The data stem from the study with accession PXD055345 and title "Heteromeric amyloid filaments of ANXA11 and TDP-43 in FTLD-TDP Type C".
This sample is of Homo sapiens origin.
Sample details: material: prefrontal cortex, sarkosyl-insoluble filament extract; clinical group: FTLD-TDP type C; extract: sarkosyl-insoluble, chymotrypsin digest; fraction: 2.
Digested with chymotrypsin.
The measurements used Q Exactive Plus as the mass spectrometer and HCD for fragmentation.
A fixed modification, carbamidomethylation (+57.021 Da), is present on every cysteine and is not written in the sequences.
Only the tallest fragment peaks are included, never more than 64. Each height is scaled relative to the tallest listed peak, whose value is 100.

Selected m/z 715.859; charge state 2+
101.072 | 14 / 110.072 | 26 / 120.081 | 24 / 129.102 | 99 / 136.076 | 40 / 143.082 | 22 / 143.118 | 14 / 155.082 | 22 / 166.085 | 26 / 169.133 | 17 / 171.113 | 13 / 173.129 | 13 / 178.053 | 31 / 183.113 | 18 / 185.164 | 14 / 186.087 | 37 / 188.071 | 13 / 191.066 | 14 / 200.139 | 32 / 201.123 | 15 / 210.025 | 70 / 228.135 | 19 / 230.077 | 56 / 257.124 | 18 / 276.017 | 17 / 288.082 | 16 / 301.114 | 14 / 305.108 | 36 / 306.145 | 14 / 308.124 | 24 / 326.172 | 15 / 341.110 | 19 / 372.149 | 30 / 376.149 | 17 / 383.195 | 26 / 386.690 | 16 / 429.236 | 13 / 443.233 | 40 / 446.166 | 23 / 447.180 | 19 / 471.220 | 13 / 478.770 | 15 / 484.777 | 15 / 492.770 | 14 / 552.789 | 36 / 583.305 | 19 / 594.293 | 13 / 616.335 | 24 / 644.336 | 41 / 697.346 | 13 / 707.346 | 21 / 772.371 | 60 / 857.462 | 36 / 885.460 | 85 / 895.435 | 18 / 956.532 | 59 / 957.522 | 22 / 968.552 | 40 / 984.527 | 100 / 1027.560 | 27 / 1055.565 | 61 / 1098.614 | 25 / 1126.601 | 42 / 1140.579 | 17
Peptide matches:
  IREGMGQLVAANDG, probability 90%
Theoretical neutral mass: 1429.6984 Da; Explained intensity: 39%; Backbone bonds with an ion: 6 of 13; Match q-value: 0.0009; Taxon: Homo sapiens
Peak labels: y2 at 191.066, y3 at 305.108, y4 at 376.149, y5 at 447.180, b7 at 772.371, b7++ at 386.690, b8 at 885.460, b8++ at 443.233, b9 at 984.527, b9++ at 492.770, b10 at 1055.565, b11 at 1126.601, y3-NH3 at 288.082, a8 at 857.462, a9 at 956.532, parent-NH3++ at 707.346, int AAN at 257.124, int AND at 301.114, int AAND at 372.149, imm(Q) at 101.072